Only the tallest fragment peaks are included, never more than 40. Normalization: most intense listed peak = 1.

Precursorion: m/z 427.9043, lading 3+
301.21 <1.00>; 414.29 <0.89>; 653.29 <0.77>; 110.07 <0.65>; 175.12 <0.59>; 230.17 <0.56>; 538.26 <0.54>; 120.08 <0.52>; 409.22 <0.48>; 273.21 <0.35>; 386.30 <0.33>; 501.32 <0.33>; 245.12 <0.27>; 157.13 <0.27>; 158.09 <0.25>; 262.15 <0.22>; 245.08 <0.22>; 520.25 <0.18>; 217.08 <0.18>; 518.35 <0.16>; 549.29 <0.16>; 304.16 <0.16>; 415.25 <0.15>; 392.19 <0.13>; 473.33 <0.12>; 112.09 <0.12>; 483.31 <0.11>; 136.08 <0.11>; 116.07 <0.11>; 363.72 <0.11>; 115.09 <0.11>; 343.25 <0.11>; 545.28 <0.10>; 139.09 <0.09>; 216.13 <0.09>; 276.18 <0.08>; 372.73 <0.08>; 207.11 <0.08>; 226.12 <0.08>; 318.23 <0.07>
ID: AISK(tmt)DEFSR, very high, 99%
Modified residues: a TMT 6/10/11-plex tag on K4
Elemental formula: C53[13C]4H93N14[15N]O18
Monoisotopic mass: 1280.6928 Da
Error: -1.3 ppm
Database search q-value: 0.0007
Peak assignments:
175.12,y1
262.15,y2
409.22,y3
538.26,y4
653.29,y5
549.29,y7++
372.73,b5++
158.09,y1-NH3
245.12,y2-NH3
392.19,y3-NH3
520.25,y4-H2O
363.72,b5-H2O++
157.13,a2
217.08,internal DE-CO
245.08,internal DE
112.09,imm. R-NH3
120.08,imm. F
230.17,intact tag

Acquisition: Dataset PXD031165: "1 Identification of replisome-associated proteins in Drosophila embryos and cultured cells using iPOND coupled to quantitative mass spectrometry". The material is from Drosophila melanogaster. Sample conditions: extract: iPOND streptavidin pull-down of EdU-labelled nascent chromatin; multiplexed conditions: EdU pulse and thymidine chase replicates. Cleaved with trypsin. Acquired with HCD fragmentation.